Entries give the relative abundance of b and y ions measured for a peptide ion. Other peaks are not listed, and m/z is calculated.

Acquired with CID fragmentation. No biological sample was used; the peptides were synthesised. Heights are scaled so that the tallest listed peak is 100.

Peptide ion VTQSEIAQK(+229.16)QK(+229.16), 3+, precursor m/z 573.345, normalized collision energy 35
201.123	1	b2
329.182	3	b3
376.276	33	y1
416.214	5	b4
431.300	24	y3++
495.329	32	y4++
504.334	67	y2
530.848	46	y5++
545.257	24	b5
587.390	42	y6++
607.851	100	b9++
651.911	14	y7++
658.341	12	b6
671.880	28	b10++
695.427	35	y8++
729.378	7	b7
759.456	21	y9++
809.980	1	y10++
857.436	6	b8
989.651	4	y4

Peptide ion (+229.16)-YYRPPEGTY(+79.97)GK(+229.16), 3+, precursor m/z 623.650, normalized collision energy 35
356.703	5	b3++
376.276	2	y1
389.191	1	y4++
393.234	2	b1
417.702	1	y5++
433.297	3	y2
453.755	1	b5++
518.277	50	b6++
530.749	2	y7++
546.787	13	b7++
556.297	2	b2
579.276	15	y8++
597.311	100	b8++
657.326	1	y9++
676.327	3	y3
712.398	7	b3
718.826	1	b9++
738.858	2	y10++
747.337	1	b10++
777.375	8	y4
809.451	4	b4
834.396	17	y5
1157.544	2	y8

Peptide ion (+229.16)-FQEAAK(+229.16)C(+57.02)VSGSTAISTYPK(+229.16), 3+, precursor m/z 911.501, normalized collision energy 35
376.276	15	y1
377.239	6	b1
473.328	93	y2
505.297	6	b2
567.340	14	b6++
634.340	13	b3
636.392	24	y3
647.355	14	b7++
696.889	23	b8++
705.377	8	b4
737.440	22	y4
740.405	24	b9++
768.916	14	b10++
776.414	6	b5
800.416	3	y13++
812.432	28	b11++
824.472	62	y5
862.956	40	b12++
898.474	45	b13++
937.556	24	y6
955.016	100	b14++
979.045	6	y14++
998.532	51	b15++
1008.593	16	y7
1014.564	9	y15++
1049.056	28	b16++
1050.082	24	y16++
1109.640	10	y8
1114.604	8	y17++
1130.588	47	b17++
1133.672	4	b6
1178.633	14	y18++
1196.672	6	y9
1253.694	9	y10
1293.703	2	b7
1340.726	11	y11
1392.771	3	b8
1439.794	2	y12
1479.803	1	b9
1536.824	2	b10
1599.825	2	y13
1909.025	1	b14

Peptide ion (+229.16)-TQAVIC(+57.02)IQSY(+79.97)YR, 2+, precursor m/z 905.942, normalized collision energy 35
331.218	12	b1
338.182	7	y2
459.276	38	b2
530.314	56	b3
535.212	1	y7++
581.212	9	y3
591.754	4	y8++
629.382	100	b4
668.244	33	y4
676.807	11	y10++
740.836	7	y11++
742.466	75	b5
796.303	8	y5
909.387	5	y6
1015.581	39	b7
1069.417	45	y7
1143.639	29	b8
1182.501	72	y8
1230.671	8	b9
1281.570	31	y9
1352.607	30	y10
1636.764	17	b11

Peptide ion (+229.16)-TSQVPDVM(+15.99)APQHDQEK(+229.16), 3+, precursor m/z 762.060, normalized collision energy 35
253.163	3	y2++
331.218	4	b1
376.276	21	y1
418.250	4	b2
443.235	18	y5++
505.318	15	y2
507.264	3	y6++
546.308	34	b3
555.791	60	y7++
591.309	21	y8++
633.377	65	y3
645.377	97	b4
664.827	9	y9++
714.361	41	y10++
748.404	28	y4
768.888	6	b12++
820.401	22	y12++
826.401	16	b13++
857.457	100	b6
869.935	4	y13++
885.463	41	y5
890.430	4	b14++
954.952	9	b15++
956.525	31	b7
977.481	9	y15++
1013.521	7	y6
1103.560	16	b8
1110.574	91	y7
1174.598	34	b9
1181.611	12	y8
1328.647	1	y9
1399.709	7	b11

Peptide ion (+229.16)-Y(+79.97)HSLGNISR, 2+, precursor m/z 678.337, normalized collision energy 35
245.143	9	y4++
262.151	28	y2
273.653	16	y5++
330.195	5	y6++
373.711	20	y7++
375.235	29	y3
405.691	11	b4++
434.202	14	b5++
442.241	9	y8++
473.200	100	b1
489.278	34	y4
491.223	61	b6++
546.299	83	y5
547.765	52	b7++
591.281	40	b8++
610.259	66	b2
659.383	98	y6
697.291	11	b3
746.416	49	y7
810.375	61	b4
867.396	43	b5
883.474	95	y8
981.439	72	b6
1094.523	55	b7
1181.555	54	b8

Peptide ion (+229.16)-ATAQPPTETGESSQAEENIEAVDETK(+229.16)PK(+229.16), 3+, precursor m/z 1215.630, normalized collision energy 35
376.276	4	y1
402.255	4	b2
466.321	2	y4++
473.292	37	b3
530.842	18	y5++
588.355	5	y6++
601.351	62	b4
637.890	1	y7++
673.408	3	y8++
698.403	6	b5
737.930	4	y9++
794.472	1	y10++
795.456	3	b6
830.586	8	y3
896.504	6	b7
916.014	5	y12++
931.634	6	y4
980.536	1	y13++
1016.054	4	y14++
1025.547	16	b8
1060.677	9	y5
1080.083	2	y15++
1123.599	4	y16++
1126.594	15	b9
1167.115	18	y17++
1175.704	30	y6
1183.616	14	b10
1231.637	2	y18++
1260.147	8	y19++
1274.772	9	y7
1310.671	6	y20++
1312.658	8	b11
1345.809	12	y8
1375.193	2	y21++
1399.690	3	b12
1425.716	4	y22++
1474.852	32	y9
1486.722	3	b13
1522.769	100	y24++
1586.780	39	b26++
1587.936	17	y10
1614.781	3	b14
1622.317	6	y26++
1672.841	2	y27++
1685.818	6	b15
1701.979	4	y11
1814.861	7	b16
1831.021	4	y12
1943.903	2	b17

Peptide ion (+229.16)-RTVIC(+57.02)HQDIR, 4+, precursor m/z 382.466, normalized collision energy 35
175.119	32	y1
193.639	6	b1++
202.119	3	y3++
244.163	9	b2++
266.148	21	y4++
288.203	65	y2
293.697	15	b3++
314.492	6	y7+++
332.859	53	b6+++
334.677	15	y5++
347.515	9	y8+++
350.239	15	b4++
386.271	3	b1
403.230	65	y3
413.887	74	b8+++
430.255	71	b5++
451.582	18	b9+++
471.235	15	y7++
487.319	44	b2
498.784	100	b6++
520.769	3	y8++
531.289	56	y4
562.813	3	b7++
571.293	6	y9++
668.347	3	y5

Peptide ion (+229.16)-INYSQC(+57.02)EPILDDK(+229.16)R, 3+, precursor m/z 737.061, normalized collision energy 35
266.692	79	y2++
324.206	31	y3++
343.254	17	b1
381.719	2	y4++
438.261	4	y5++
457.297	13	b2
494.803	1	y6++
532.377	34	y2
543.329	100	y7++
607.851	5	y8++
620.361	16	b3
647.404	10	y3
687.866	7	y9++
707.393	20	b4
751.895	1	y10++
762.431	5	y4
795.411	15	y11++
835.451	23	b5
875.515	10	y5
876.943	11	y12++
933.964	51	y13++
988.599	3	y6
995.482	9	b6
1018.032	25	b13++
1085.652	20	y7
1124.524	46	b7
1214.694	2	y8
1221.577	1	b8
1334.661	3	b9
1374.725	2	y9
1447.745	2	b10
1562.772	12	b11
1677.799	24	b12

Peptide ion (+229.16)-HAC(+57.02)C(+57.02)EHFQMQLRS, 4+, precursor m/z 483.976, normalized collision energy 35
184.118	4	b1++
219.637	2	b2++
262.151	5	y2
299.652	7	b3++
317.671	3	y5++
342.148	14	b6+++
367.229	37	b1
375.235	22	y3
379.667	3	b4++
381.700	5	y6++
391.171	11	b7+++
392.526	5	y9+++
433.857	100	b8+++
438.266	14	b2
444.189	9	b5++
445.869	4	y10+++
455.234	13	y7++
477.537	1	b9+++
499.213	40	y11+++
503.294	34	y4
512.718	61	b6++
520.223	7	b10+++
523.764	29	y8++
586.252	25	b7++
588.285	6	y9++
598.297	4	b3
609.952	1	b12+++
634.334	58	y5
650.282	35	b8++
668.300	37	y10++
715.802	10	b9++
748.316	19	y11++
758.328	2	b4
762.393	17	y6
779.831	4	b10++
783.834	7	y12++
887.370	12	b5
909.461	4	y7

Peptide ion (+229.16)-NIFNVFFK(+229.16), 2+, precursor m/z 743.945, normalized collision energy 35
344.213	60	b1
376.276	36	y1
385.244	1	y4++
442.266	3	y5++
457.297	47	b2
523.344	47	y2
572.342	1	y7++
604.366	38	b3
670.413	100	y3
718.409	64	b4
769.481	33	y4
817.477	68	b5
883.524	57	y5
964.545	35	b6
1030.592	93	y6
1111.614	20	b7
1143.676	26	y7

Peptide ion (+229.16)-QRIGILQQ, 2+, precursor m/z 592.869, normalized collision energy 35
275.135	2	y2
342.721	4	b4++
358.229	6	b1
388.219	3	y3
399.263	7	b5++
414.259	4	y7++
455.805	15	b6++
501.303	1	y4
514.330	9	b2
519.835	100	b7++
558.325	2	y5
627.414	2	b3
671.409	2	y6
684.435	2	b4
797.519	11	b5
827.510	9	y7
910.604	17	b6
1038.662	10	b7